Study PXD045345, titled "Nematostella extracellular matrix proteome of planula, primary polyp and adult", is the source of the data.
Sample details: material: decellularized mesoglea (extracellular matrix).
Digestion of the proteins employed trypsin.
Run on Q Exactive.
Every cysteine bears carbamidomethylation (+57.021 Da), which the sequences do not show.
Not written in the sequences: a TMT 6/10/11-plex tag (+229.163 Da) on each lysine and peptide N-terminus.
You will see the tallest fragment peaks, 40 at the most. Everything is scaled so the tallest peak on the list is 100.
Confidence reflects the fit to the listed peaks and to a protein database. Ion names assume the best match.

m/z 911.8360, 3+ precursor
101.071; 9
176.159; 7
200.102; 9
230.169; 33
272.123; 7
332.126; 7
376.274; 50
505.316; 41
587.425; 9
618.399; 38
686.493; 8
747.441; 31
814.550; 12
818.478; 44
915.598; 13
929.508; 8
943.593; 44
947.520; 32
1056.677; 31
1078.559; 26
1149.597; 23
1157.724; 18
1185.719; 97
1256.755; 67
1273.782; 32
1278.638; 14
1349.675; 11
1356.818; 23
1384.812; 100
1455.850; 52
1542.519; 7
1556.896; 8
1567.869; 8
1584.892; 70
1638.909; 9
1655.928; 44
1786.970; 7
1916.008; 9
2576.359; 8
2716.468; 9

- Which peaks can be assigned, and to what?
  101.071  immonium Q
200.102  int. AQ
230.169  cleaved tag
272.123  int. AEA
332.126  int. EAM
376.274  y1
505.316  y2
587.425  b1
618.399  y3
686.493  b2
747.441  y4
814.550  b3
818.478  y5
915.598  a4
929.508  y6-H2O
943.593  b4
947.520  y6
1056.677  b5
1078.559  y7
1149.597  y8
1157.724  a6
1185.719  b6
1256.755  b7
1278.638  y9
1349.675  y10
1356.818  a8
1384.812  b8
1455.850  b9
1556.896  a10
1567.869  b10-NH3
1584.892  b10
1638.909  b11-NH3
1655.928  b11
1786.970  b12
1916.008  b13

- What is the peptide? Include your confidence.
  #1 KVQELEAQAEAMEAELEK	99%